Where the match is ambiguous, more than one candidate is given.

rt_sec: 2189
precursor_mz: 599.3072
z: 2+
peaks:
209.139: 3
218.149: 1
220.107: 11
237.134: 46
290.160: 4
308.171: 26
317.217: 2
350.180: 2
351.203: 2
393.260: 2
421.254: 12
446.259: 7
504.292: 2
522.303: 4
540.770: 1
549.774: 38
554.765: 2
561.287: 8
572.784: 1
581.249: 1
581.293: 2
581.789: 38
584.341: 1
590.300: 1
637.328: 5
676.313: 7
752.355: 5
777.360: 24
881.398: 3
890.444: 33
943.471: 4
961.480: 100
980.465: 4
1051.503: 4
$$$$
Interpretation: VHALTDDEVAK 99%
Error: -3.2 ppm; Matched intensity: 85%; Bonds covered: 10 of 10; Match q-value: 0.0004; Precursor neutral mass: 1196.600 Da; Residues whose order the peaks leave open: none
Annotation: 209.139: a2, 218.149: y2, 237.134: b2, 290.160: b3-18, 308.171: b3, 317.217: y3, 393.260: a4, 421.254: b4, 446.259: y4, 504.292: b5-18, 522.303: b5, 540.770: y10-18(2+), 549.774: y10(2+), 561.287: y5, 590.300: precursor-18(2+), 637.328: b6, 676.313: y6, 752.355: b7, 777.360: y7, 881.398: b8, 890.444: y8, 943.471: y9-18, 961.480: y9, 980.465: b9, 1051.503: b10

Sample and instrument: The protease here was trypsin. Setup: LTQ Orbitrap Velos, CID.